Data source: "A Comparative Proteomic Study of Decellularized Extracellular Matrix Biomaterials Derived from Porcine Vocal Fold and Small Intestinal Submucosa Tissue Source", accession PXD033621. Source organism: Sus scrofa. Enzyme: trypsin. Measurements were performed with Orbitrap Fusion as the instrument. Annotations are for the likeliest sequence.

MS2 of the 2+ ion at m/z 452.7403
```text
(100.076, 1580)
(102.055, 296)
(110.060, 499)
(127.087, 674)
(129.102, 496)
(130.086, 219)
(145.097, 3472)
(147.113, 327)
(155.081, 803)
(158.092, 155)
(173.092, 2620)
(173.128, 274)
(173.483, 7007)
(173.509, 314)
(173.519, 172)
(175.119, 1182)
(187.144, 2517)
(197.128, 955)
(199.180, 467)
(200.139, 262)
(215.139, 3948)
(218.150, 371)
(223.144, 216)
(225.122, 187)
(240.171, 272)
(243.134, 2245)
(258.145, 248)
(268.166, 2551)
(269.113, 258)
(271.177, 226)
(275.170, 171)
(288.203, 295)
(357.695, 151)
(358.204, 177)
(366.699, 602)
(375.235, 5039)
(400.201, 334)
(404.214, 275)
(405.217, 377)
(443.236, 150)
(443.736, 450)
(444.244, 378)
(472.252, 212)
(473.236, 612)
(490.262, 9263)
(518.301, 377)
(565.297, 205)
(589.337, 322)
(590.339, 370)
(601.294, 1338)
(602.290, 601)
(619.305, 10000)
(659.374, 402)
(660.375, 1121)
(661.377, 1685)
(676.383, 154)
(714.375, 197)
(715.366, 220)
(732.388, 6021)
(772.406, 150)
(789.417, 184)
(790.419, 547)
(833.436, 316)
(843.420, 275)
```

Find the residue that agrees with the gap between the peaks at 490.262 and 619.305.
The gap equals 129.043 and corresponds to glutamate (E), which has a residue mass of 129.043.

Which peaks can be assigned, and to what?
175.119  y1 +R
288.203  y2 +L
375.235  y3 +S
490.262  y4 +N[Deamidated]
619.305  y5 +E
732.388  y6 +L
366.699  y6++
833.436  y7 +T
173.092  b2 +AT
158.092  y1-NH3
271.177  y2-NH3
358.204  y3-NH3
472.252  y4-H2O
473.236  y4-NH3
601.294  y5-H2O
714.375  y6-H2O
715.366  y6-NH3
357.695  y6-H2O++
155.081  b2-H2O
268.166  b3-H2O
145.097  a2
443.736  precursor-H2O++
187.144  int. TL-CO
197.128  int. TL-H2O
215.139  int. TL
225.122  int. LE-H2O
243.134  int. LE
102.055  E immonium

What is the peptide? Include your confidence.
ATLEN[Deamidated]SLR (0.99)

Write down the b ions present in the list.
b2.

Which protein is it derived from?
Keratin 18 (KRT18, A0A5G2RBD3), residues 317 to 324.